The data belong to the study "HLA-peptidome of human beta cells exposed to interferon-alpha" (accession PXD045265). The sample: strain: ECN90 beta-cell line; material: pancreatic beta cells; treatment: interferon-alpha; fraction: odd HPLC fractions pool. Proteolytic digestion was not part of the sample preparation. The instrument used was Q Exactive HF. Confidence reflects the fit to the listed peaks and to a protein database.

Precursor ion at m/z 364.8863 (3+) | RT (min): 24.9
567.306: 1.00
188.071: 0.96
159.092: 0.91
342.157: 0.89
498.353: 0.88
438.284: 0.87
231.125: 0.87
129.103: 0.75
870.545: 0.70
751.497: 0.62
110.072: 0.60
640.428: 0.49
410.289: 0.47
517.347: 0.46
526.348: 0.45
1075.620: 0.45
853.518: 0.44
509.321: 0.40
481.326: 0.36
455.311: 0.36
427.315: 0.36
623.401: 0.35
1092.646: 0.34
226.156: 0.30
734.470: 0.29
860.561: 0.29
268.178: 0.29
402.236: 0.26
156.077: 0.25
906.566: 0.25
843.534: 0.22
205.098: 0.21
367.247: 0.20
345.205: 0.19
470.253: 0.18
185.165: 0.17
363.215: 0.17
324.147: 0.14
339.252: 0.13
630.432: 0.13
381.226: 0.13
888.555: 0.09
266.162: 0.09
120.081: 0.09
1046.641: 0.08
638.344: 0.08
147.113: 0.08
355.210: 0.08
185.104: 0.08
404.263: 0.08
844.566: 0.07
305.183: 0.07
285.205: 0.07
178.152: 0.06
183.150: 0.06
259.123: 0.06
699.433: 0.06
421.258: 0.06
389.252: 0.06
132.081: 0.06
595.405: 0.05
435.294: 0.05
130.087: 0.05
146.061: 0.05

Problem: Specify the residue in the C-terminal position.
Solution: W, that is, tryptophan.

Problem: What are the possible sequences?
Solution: KRVAAPKHW
Confidence: 99%
Next best: none

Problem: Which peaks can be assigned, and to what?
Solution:
imm H: 110.072
imm W: 159.092
y1: 205.098
PK internal: 226.156
KH internal: 266.162
b2-NH3: 268.178
b2: 285.205
y2-H2O: 324.147
y2: 342.157
PKH internal: 363.215
b3-NH3: 367.247
a4: 427.315
b4-NH3: 438.284
b4: 455.311
y3: 470.253
a5: 498.353
b5-NH3: 509.321
b5: 526.348
y4: 567.306
a6: 595.405
b6: 623.401
y5: 638.344
b7-NH3: 734.470
b7: 751.497
a8: 860.561
b8-H2O: 870.545
b8: 888.555
prec: 1092.646

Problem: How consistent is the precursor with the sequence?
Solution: The calculated m/z comes out at 364.8857, for an error of +1.7 ppm.

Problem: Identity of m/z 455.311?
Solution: mz=455.311; ion=b4; description=the first 4 residues (KRVA), charge 1+